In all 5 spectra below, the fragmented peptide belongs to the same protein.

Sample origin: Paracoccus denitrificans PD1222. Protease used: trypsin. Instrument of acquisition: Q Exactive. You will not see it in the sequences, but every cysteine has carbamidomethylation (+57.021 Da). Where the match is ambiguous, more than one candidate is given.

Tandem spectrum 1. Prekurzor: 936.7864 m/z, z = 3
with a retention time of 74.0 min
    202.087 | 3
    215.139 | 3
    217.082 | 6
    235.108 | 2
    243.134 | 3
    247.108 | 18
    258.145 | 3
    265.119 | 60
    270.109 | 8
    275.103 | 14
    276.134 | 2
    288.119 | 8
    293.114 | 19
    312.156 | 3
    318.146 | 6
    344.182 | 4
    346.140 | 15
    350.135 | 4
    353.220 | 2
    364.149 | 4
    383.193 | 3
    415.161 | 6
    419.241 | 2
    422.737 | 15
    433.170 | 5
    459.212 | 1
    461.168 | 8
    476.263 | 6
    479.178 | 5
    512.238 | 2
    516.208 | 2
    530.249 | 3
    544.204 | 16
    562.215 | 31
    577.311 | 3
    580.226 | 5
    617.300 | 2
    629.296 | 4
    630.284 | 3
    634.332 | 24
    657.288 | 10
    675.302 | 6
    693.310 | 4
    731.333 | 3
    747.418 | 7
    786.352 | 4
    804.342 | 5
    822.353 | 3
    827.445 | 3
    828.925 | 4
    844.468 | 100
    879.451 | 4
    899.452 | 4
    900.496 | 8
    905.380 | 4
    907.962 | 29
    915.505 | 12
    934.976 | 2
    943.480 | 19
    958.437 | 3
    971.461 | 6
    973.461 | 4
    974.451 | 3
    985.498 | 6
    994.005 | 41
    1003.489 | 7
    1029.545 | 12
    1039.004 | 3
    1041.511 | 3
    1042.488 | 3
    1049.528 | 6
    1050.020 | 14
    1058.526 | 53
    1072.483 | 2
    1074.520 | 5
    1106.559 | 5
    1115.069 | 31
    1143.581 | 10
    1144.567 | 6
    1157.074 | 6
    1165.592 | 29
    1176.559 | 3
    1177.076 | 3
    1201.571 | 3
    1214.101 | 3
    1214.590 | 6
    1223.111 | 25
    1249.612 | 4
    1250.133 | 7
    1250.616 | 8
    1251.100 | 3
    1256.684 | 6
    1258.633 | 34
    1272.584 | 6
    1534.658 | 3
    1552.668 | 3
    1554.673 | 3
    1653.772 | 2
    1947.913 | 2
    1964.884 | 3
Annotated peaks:
ion	m/z
y(3) +PFR	419.241
y(4) +G	476.263
y(5) +T	577.311
y(6) +G	634.332
y(7) +I	747.418
y(8) +P	844.468
y(8)^2	422.737
y(9) +A	915.505
y(10) +N	1029.545
y(12) +LN	1256.684
y(15)^2 +RED	828.925
y(16)^2 +T	879.451
y(17)^2 +G	907.962
y(18)^2 +A	943.480
y(19)^2 +T	994.005
y(20)^2 +E	1058.526
y(21)^2 +L	1115.069
y(22)^2 +T	1165.592
y(23)^2 +D	1223.111
y(24)^2 +A	1258.633
b(2) +EY	293.114
b(3) +A	364.149
b(4) +D	479.178
b(5) +T	580.226
b(6) +L	693.310
b(7) +E	822.353
b(14)	1552.668
b(18)	1964.884
y(6)-NH3	617.300
y(8)-NH3	827.445
y(17)-NH3^2	899.452
y(18)-NH3^2	934.976
y(19)-NH3^2	985.498
y(20)-H2O^2	1049.528
y(20)-NH3^2	1050.020
y(21)-NH3^2	1106.559
y(22)-NH3^2	1157.074
y(23)-H2O^2	1214.101
y(23)-NH3^2	1214.590
y(24)-H2O^2	1249.612
b(2)-H2O	275.103
b(3)-H2O	346.140
b(4)-H2O	461.168
b(5)-H2O	562.215
b(6)-H2O	675.302
b(7)-H2O	804.342
b(14)-H2O	1534.658
a(2)	265.119
internal-TL	215.139
internal-DT	217.082
internal-YA	235.108
internal-LE	243.134
internal-ADT-H2O	270.109
internal-ADT	288.119
internal-TLE	344.182
internal-YAD	350.135
internal-DTLE	459.212
Assignment: EYADTLETAGTREDLNNAPIGTGPFR
Posterior probability: 99%

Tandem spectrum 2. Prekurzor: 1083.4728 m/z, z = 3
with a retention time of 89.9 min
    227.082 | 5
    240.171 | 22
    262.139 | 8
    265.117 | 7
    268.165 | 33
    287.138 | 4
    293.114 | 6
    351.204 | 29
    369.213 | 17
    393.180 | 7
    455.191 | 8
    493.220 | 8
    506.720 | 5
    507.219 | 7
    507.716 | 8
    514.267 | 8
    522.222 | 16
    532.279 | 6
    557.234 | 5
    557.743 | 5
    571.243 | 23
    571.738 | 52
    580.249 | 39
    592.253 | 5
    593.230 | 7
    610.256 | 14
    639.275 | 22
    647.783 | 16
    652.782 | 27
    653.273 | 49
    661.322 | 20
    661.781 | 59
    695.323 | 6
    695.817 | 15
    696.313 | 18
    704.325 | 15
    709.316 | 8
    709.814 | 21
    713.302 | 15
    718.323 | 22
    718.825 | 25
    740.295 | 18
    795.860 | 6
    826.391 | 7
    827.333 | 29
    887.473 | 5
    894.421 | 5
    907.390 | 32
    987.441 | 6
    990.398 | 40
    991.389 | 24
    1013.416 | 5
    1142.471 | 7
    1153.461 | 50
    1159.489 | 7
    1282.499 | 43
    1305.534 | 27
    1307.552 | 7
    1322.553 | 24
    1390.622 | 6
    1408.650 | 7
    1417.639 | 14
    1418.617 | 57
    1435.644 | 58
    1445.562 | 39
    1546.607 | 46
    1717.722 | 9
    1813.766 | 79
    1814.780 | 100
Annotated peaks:
ion	m/z
y(2) +DK	262.139
y(3) +M	393.180
y(4) +E	522.222
y(6) +SM	740.295
y(7) +S	827.333
y(8) +Y	990.398
y(9) +Y	1153.461
y(10) +E	1282.499
y(11) +Y	1445.562
y(12) +T	1546.607
y(15) +PGI	1813.766
y(15)^2	907.390
b(3) +QAS	287.138
b(6) +ADH	610.256
b(10)	1159.489
b(10)^2	580.249
b(11) +Y	1322.553
b(11)^2	661.781
b(12) +I	1435.644
b(12)^2	718.323
b(5)-H2O	455.191
b(6)-H2O	592.253
b(6)-NH3	593.230
b(9)-NH3	1013.416
b(9)-H2O^2	506.720
b(9)-NH3^2	507.219
b(10)-NH3	1142.471
b(10)-H2O^2	571.243
b(10)-NH3^2	571.738
b(11)-NH3	1305.534
b(11)-H2O^2	652.782
b(12)-H2O	1417.639
b(12)-NH3	1418.617
b(12)-H2O^2	709.316
b(12)-NH3^2	709.814
internal-TY	265.117
internal-IPG	268.165
internal-EY	293.114
internal-PGIT	369.213
internal-PGITY	532.279
internal-PGITYE	661.322
internal-PWHEY	713.302
internal-PWHEYI	826.391
b(9)-NH3^2 isotope	507.716
b(12)^2 isotope	718.825
y(15) isotope	1814.780
Assignment: QASADHPWHEYIPGITYEYYSSMEMDK
Posterior probability: 99%

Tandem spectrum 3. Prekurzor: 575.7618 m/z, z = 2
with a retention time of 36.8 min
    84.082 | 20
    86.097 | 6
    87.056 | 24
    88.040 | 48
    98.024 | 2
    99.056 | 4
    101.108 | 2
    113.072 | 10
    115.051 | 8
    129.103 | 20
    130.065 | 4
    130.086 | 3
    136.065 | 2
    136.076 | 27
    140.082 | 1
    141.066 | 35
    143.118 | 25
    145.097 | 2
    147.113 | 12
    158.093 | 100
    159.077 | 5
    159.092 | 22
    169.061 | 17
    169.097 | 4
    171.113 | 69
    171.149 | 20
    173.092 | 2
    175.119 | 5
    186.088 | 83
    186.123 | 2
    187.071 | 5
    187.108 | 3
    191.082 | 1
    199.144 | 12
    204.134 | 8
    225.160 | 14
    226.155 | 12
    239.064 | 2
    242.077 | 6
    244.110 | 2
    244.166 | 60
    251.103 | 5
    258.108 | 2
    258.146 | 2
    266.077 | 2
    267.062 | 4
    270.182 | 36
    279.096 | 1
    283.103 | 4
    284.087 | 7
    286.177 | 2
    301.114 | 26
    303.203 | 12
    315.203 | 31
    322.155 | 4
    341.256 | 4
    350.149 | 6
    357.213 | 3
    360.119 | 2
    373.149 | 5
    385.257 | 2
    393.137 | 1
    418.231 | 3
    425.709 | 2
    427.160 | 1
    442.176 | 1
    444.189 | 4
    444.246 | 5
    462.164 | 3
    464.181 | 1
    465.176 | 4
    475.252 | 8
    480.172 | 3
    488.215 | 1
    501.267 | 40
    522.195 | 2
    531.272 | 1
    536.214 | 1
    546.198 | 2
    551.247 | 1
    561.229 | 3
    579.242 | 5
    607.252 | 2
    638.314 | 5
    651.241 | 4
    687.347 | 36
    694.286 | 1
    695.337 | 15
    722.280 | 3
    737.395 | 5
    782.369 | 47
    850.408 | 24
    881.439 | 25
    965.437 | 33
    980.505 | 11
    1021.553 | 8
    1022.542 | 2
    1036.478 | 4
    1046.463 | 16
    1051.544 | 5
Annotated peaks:
ion	m/z
y(1) +K	147.113
y(2) +P	244.166
y(3) +A	315.203
y(4) +E	444.246
y(5) +G	501.267
y(6) +W	687.347
y(7) +Y	850.408
y(7)^2	425.709
y(8) +D	965.437
y(9) +A	1036.478
b(2) +NA	186.088
b(3) +D	301.114
b(4) +Y	464.181
y(1)-H2O	129.103
y(1)-NH3	130.086
y(2)-H2O	226.155
b(2)-NH3	169.061
b(3)-H2O	283.103
b(3)-NH3	284.087
a(1)	87.056
a(2)	158.093
internal-AD-CO	159.077
internal-AP	169.097
internal-AD	187.071
internal-WG	244.110
internal-DY-CO	251.103
internal-GEA	258.108
internal-DY	279.096
internal-YW-CO	322.155
internal-YW	350.149
internal-WGE	373.149
internal-WGEA	444.189
internal-DYW	465.176
internal-ADYW	536.214
imm. K-NH3	84.082
imm. D	88.040
imm. K	101.108
imm. Y	136.076
imm. W	159.092
Assignment: NADYWGEAPK
Posterior probability: 99%

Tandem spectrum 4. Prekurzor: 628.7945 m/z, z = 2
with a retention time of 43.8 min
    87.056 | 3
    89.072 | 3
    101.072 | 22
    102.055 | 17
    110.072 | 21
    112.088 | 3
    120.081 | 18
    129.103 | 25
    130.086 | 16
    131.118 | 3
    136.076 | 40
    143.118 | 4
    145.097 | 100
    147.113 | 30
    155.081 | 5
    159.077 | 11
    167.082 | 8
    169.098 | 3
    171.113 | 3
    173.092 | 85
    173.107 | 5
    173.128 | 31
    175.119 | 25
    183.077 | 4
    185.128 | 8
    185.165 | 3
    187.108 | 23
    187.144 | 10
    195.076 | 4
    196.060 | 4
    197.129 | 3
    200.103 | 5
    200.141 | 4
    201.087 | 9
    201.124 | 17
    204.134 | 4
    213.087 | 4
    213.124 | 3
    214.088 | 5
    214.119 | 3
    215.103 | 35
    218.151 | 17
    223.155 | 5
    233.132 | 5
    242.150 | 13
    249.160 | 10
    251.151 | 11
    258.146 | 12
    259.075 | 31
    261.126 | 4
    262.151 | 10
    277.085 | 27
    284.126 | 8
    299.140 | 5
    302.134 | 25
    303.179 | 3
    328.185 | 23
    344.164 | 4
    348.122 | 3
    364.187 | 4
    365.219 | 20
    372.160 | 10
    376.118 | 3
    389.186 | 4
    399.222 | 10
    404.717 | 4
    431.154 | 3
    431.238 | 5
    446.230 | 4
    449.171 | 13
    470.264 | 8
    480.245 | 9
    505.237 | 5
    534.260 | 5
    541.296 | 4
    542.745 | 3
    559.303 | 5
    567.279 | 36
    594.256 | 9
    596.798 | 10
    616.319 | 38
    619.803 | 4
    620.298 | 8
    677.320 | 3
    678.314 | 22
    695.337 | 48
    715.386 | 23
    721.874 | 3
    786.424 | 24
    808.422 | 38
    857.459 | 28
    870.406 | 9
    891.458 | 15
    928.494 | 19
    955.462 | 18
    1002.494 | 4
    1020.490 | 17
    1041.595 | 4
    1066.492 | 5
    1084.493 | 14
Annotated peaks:
ion	m/z
y(1) +K	147.113
y(2) +A	218.151
y(3) +F	365.219
y(4) +D	480.245
y(5) +S	567.279
y(6) +Q	695.337
y(7) +I	808.422
y(7)^2	404.717
y(8) +M(ox)	955.462
y(9) +E	1084.493
b(2) +TA	173.092
b(3) +E	302.134
b(4) +M(ox)	449.171
y(1)-H2O	129.103
y(1)-NH3	130.086
y(2)-H2O	200.141
y(2)-NH3	201.124
y(6)-H2O	677.320
y(6)-NH3	678.314
y(8)-CH4SO	891.458
y(9)-H2O	1066.492
b(2)-H2O	155.081
b(3)-H2O	284.126
a(2)	145.097
parent-CH4SO^2	596.798
internal-AE-H2O	183.077
internal-AE	201.087
internal-M(ox)I-CO	233.132
internal-IQ	242.150
internal-EM(ox)-H2O	259.075
internal-M(ox)I	261.126
internal-EM(ox)	277.085
internal-AEM(ox)	348.122
internal-M(ox)IQ	389.186
imm. Q	101.072
imm. E	102.055
imm. F	120.081
Assignment: TAEM(ox)IQSDFAK
Posterior probability: 99%
Another precursor seems to contribute: DVLAAAVGQGAQR [z=2] - y(1) 175.119, b(2) 215.103, y(2) 303.179, b(3) 328.185, b(4) 399.222, y(4) 431.238, b(5) 470.264, b(6) 541.296, y(6) 616.319, y(7) 715.386, y(8) 786.424, y(9) 857.459, y(10) 928.494

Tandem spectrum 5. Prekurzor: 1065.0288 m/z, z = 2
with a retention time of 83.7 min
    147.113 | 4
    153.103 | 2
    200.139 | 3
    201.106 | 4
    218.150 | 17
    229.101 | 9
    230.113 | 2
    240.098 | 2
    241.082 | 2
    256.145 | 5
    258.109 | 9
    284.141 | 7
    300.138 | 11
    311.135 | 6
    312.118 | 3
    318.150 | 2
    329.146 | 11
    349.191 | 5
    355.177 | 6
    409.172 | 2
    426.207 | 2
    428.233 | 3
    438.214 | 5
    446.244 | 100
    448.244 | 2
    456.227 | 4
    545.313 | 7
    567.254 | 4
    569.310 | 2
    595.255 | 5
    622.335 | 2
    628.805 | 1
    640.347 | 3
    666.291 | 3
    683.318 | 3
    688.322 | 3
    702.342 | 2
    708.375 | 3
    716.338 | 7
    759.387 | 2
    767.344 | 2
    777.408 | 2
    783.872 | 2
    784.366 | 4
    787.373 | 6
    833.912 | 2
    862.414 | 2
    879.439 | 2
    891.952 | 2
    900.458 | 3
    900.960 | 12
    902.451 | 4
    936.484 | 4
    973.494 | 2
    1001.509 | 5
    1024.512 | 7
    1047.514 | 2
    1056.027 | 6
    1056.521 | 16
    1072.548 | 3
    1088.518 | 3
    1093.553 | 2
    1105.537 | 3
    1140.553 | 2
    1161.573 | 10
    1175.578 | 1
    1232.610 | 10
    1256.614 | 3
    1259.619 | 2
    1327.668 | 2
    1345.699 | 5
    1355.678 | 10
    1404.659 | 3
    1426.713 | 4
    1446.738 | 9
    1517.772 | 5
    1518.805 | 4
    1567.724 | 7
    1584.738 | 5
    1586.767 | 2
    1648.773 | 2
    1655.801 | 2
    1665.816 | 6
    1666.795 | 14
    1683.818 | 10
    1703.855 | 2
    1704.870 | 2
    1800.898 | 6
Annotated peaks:
ion	m/z
y(1) +K	147.113
y(2) +A	218.150
y(3) +M	349.191
y(4) +P	446.244
y(5) +V	545.313
y(6) +Y	708.375
y(9) +STQ	1024.512
y(10) +H	1161.573
y(11) +A	1232.610
y(12) +L	1345.699
y(13) +T	1446.738
y(14) +A	1517.772
y(14)^2	759.387
y(15) +W	1703.855
y(16) +P	1800.898
y(16)^2	900.960
y(17)^2 +A	936.484
b(2) +QE	258.109
b(3) +A	329.146
b(6) +PWA	683.318
b(7) +T	784.366
b(10) +LAH	1105.537
b(14)	1584.738
b(15) +V	1683.818
y(2)-H2O	200.139
y(4)-H2O	428.233
y(12)-H2O	1327.668
y(16)-H2O^2	891.952
b(2)-H2O	240.098
b(2)-NH3	241.082
b(3)-H2O	311.135
b(3)-NH3	312.118
b(4)-NH3	409.172
b(5)-NH3	595.255
b(6)-NH3	666.291
b(7)-NH3	767.344
b(8)-H2O	879.439
b(10)-NH3	1088.518
b(13)-NH3	1404.659
b(13)-H2O^2	702.342
b(14)-NH3	1567.724
b(14)-H2O^2	783.872
b(15)-H2O	1665.816
b(15)-NH3	1666.795
a(2)	230.113
parent-H2O^2	1056.027
parent-NH3^2	1056.521
internal-PM-CO	201.106
internal-PM	229.101
internal-PW-CO	256.145
internal-PW	284.141
internal-PMA	300.138
internal-APW	355.177
internal-PWAT	456.227
internal-PWATL	569.310
internal-PWATLA	640.347
y(15) isotope	1704.870
Assignment: QEAPWATLAHSTQYVPMAK
Posterior probability: 99%

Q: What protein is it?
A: Extracellular solute-binding protein, family 5 (Pden_1671, A1B2M4).

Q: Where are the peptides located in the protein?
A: QASADHPWHEYIPGITYEYYSSMEMDK (125-151), EYADTLETAGTREDLNNAPIGTGPFR (190-215), NADYWGEAPK (230-239), TAEMIQSDFAK (392-402), QEAPWATLAHSTQYVPMAK (498-516).

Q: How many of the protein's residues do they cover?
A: Sequence coverage is 17% (93 of 538 residues).